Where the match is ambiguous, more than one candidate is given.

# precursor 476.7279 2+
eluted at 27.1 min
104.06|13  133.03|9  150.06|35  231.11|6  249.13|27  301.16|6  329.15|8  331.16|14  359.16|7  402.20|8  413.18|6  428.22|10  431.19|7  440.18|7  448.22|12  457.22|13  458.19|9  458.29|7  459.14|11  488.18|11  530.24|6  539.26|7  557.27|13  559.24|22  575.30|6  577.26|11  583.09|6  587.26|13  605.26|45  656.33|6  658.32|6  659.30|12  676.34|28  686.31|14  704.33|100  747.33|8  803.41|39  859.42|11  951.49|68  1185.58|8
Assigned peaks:
y1+ 150.06
y2+ 249.13
y6+ 577.26
b6+ 605.26
b7+ 704.33
b8+ 803.41
y6-H2O+ 559.24
b5-H2O+ 530.24
b6-H2O+ 587.26
b7-H2O+ 686.31
a7+ 676.34
internal DGGV 329.15
Assignment: VEFDGGVVM, 99%
PTMs: none | Formula: C42H65N9O14S | Share of listed intensity explained: 53% | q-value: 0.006 | Protein: Proteasome subunit beta type-9 (PSMB9, P28065) | Position in protein: 26-34

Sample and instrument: Taxonomy: Homo sapiens. Experimental condition: run type: fraction series; strain: IHW09075; material: HLA-homozygous B lymphoblastoid cells; medium: RPMI with 15% fetal bovine serum and sodium pyruvate; extract: HLA-DQ-bound peptides (SPVL3 antibody affinity eluate); fraction: RP-HPLC fraction 22. The samples were not digested with a protease. Spectra were acquired on TripleTOF 5600.